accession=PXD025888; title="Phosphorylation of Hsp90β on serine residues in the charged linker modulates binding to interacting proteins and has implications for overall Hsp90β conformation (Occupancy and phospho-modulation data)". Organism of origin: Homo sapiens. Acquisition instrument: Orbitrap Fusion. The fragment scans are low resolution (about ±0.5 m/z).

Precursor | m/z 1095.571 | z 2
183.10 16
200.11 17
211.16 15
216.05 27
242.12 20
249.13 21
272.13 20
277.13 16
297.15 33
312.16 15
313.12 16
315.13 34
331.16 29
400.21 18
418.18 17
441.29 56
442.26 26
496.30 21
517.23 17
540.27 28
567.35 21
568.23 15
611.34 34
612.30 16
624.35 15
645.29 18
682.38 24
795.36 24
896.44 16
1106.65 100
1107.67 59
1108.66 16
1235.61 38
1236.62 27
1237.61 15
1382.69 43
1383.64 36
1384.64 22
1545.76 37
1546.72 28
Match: VSQMAQYFEPLTLAAVGAASK(+8.01)
Estimated probability: 99%
Mods: a heavy SILAC label on K21
Matched intensity: 70%
Bond coverage: 14 of 20
Residues the ladder does not order: V1-Q3, M4-A5, P10-L11, G17-A18, S20-K21
Explained peaks:
ion	m/z
y2	242.12
b3-H2O	297.15
y3	313.12
b3	315.13
a4	418.18
y5	441.29
y11-H2O++	496.30
b5	517.23
y6	540.27
y7	611.34
y7 isotope	612.30
b6	645.29
y8	682.38
y9	795.36
y10	896.44
y12	1106.65
y12 isotope	1107.67
y13	1235.61
y13 isotope	1236.62
y14	1382.69
y14 isotope	1383.64
y15	1545.76
y15 isotope	1546.72